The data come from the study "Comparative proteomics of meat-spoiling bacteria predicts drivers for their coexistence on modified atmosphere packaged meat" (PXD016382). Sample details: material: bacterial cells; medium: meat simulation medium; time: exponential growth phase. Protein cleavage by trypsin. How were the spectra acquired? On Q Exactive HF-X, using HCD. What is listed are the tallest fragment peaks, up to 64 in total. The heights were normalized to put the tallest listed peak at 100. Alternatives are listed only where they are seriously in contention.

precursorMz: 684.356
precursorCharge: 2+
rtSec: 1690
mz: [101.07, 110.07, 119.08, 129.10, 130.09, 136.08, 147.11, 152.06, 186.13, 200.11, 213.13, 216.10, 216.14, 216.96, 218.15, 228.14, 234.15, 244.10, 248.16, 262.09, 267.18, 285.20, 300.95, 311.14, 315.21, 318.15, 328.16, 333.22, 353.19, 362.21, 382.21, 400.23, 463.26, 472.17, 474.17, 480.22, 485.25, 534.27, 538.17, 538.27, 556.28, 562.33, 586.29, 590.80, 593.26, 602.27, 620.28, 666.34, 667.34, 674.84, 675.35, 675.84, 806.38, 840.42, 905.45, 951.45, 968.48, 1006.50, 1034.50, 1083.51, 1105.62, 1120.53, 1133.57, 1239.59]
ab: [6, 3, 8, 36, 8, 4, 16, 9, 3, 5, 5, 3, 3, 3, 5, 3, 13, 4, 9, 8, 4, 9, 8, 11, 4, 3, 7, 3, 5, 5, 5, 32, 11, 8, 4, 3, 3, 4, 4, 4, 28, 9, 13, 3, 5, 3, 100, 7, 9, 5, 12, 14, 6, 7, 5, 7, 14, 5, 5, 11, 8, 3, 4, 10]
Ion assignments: 147.11 is y1 +K; 248.16 is y2 +T; 362.21 is y3 +N; 463.26 is y4 +T; 562.33 is y5 +V; 840.42 is y7 +YD; 968.48 is y8 +Q; 1083.51 is y9 +N(+0.98); 1239.59 is y11 +GV; 186.13 is b2 +KG; 285.20 is b3 +V; 400.23 is b4 +N(+0.98); 806.38 is b7 +QYD; 905.45 is b8 +V; 1006.50 is b9 +T; 1120.53 is b10 +N; 129.10 is y1-H2O; 130.09 is y1-NH3; 951.45 is y8-NH3; 267.18 is b3-H2O; 382.21 is b4-H2O; 675.35 is precursor-H2O²⁺; 675.84 is precursor-NH3²⁺; 101.07 is imm. Q; 136.08 is imm. Y
Possible identities:
  KGVN(+0.98)QYDVTNTK (prob. 99%)
Mods: deamidation on N4; Chemical formula: C58H94N16O22; Explained intensity: 43%; Bond coverage: 10 of 11; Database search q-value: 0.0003; Measured neutral mass: 1366.697 Da